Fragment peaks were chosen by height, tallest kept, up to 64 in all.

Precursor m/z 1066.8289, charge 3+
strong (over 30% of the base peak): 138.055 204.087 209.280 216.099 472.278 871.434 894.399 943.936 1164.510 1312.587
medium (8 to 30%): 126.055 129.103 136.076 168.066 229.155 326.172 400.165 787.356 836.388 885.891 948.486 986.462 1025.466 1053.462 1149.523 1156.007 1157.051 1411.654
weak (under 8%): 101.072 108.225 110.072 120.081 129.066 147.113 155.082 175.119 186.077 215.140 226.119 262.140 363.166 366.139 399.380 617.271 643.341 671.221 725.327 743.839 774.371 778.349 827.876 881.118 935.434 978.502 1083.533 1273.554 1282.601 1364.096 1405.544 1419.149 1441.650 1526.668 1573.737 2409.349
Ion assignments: 110.072 H immonium | 120.081 F immonium | 129.103 y1-H2O | 136.076 Y immonium | 147.113 y1 | 216.099 b2 | 262.140 y2 | 326.172 int. PLD | 363.166 b3 | 400.165 int. PMGN | 472.278 y4 | 617.271 b6-H2O | 643.341 y6 | 743.839 b13++ | 778.349 b14-H2O++ | 787.356 b14++ | 827.876 b15-H2O++ | 871.434 y8 | 885.891 b16-NH3++ | 894.399 b16++ | 943.936 b17++ | 986.462 y9 | 1025.466 b18++ | 1149.523 y10 | 1156.007 b20-NH3++ | 1164.510 b20++ | 1282.601 y22++ | 1312.587 y11 | 1364.096 b24++ | 1411.654 y12 | 1526.668 y13
Interpretation: TNFNSAHDTDRNLSVDVYYDPMGNPLDK
Confidence: 90%
Runners-up: n/a
Mods: none; Chemical formula: C137H204N38O49S; Calculated mass: 3197.4360 Da; Error: +9.0 ppm; Explained intensity: 60%; Bonds covered: 15 of 27; Protein: Protein-glutamine gamma-glutamyltransferase E (TGM3, Q08188); Position in protein: 295-322; Species: Homo sapiens; Measured neutral mass: 3197.465 Da

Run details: Sample source (organism): Homo sapiens. For these spectra the fragmentation method was HCD.